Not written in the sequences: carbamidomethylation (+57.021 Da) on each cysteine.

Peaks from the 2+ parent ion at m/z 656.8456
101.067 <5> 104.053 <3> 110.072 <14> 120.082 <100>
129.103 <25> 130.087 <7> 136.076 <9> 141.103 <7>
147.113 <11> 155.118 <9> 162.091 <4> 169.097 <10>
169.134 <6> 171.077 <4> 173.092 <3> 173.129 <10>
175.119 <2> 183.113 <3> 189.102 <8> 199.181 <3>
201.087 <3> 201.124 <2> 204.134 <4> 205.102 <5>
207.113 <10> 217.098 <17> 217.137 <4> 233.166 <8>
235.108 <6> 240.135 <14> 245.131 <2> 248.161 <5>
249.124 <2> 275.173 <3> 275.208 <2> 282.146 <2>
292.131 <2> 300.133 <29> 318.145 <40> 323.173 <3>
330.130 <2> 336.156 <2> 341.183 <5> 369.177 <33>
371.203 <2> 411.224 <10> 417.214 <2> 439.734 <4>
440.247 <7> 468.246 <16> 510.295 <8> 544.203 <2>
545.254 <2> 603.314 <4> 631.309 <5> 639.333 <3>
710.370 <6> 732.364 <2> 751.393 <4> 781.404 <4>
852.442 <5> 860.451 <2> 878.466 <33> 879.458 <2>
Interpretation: FSTVPAAEVYTK, 99%
Modifications: none | Calculated mass: 1311.6711 Da | Bonds covered: 10 of 11 | Stretches of unproven order: F1-S2
Ion assignments: 120.082 [imm F], 129.103 [y1-H2O], 130.087 [y1-NH3], 136.076 [imm Y], 141.103 [PA-CO internal], 147.113 [y1], 169.097 [PA internal], 173.092 [AE-CO internal], 173.129 [TV-CO internal], 183.113 [TV-H2O internal], 201.087 [AE internal], 201.124 [TV internal], 207.113 [a2], 217.098 [b2-H2O], 235.108 [b2], 240.135 [PAA internal], 248.161 [y2], 318.145 [b3-H2O], 336.156 [b3], 369.177 [PAAE internal], 411.224 [y3], 417.214 [b4-H2O], 439.734 [y8^2], 468.246 [PAAEV internal], 510.295 [y4], 603.314 [b6], 631.309 [PAAEVY internal], 639.333 [y5], 710.370 [y6], 781.404 [y7], 860.451 [y8-H2O], 878.466 [y8]

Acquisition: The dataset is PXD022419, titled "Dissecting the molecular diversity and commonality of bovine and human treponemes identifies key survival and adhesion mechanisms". Sample details: material: cell pellet. Proteins were proteolysed with trypsin. The peptides were measured on Q Exactive.